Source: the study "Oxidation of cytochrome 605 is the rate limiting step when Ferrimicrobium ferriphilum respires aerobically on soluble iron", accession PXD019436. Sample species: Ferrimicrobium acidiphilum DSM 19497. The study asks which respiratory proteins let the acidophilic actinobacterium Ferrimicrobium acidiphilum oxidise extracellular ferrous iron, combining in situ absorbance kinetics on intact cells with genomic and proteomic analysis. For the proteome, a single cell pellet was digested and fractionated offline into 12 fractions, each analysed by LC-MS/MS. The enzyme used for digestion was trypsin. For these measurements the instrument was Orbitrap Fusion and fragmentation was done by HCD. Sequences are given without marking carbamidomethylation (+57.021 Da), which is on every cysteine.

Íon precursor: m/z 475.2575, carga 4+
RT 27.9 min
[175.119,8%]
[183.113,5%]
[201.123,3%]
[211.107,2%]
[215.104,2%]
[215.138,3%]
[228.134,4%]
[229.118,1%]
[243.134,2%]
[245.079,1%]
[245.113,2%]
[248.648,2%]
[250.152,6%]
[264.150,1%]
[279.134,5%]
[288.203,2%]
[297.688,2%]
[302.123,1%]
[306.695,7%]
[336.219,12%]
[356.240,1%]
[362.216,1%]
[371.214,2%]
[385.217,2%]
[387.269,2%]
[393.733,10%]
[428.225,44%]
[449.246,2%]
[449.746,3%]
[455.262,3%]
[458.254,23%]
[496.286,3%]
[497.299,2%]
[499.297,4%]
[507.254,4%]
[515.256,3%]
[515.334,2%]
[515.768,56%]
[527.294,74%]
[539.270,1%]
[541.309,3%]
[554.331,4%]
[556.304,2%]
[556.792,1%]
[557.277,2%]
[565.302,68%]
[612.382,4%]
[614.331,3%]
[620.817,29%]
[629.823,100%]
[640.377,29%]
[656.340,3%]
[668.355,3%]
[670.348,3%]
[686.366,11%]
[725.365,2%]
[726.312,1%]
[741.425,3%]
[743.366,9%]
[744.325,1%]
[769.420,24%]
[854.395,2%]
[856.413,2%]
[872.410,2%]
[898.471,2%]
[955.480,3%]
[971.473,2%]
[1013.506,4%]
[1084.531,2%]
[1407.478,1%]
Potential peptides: {"GRVDVLEVDEDRQVIR": "99%"}
Monoisotopic mass: 1897.0017 Da
Mass error: -0.4 ppm
Share of listed intensity explained: 85%
Backbone bonds with an ion: 13 of 15
Species: Ferrimicrobium acidiphilum
Peak labels: y1 (175.119), internal EV-CO (201.123), internal EV-H2O (211.107), internal VD (215.104), internal LE-CO (215.138), internal QV (228.134), internal EV (229.118), internal LE (243.134), internal DE (245.079), b5(2+) (264.150), y2 (288.203), y5(2+) (336.219), b7(2+) (385.217), y3 (387.269), y6(2+) (393.733), b4 (428.225), y7-H2O(2+) (449.246), y7(2+) (458.254), a5 (499.297), y8-NH3(2+) (507.254), y4 (515.334), y8(2+) (515.768), b5 (527.294), y9(2+) (565.302), a6 (612.382), y15(3+) (614.331), y10-H2O(2+) (620.817), y10(2+) (629.823), b6 (640.377), y11(2+) (686.366), a7 (741.425), b7 (769.420), y7-NH3 (898.471), y8-NH3 (1013.506)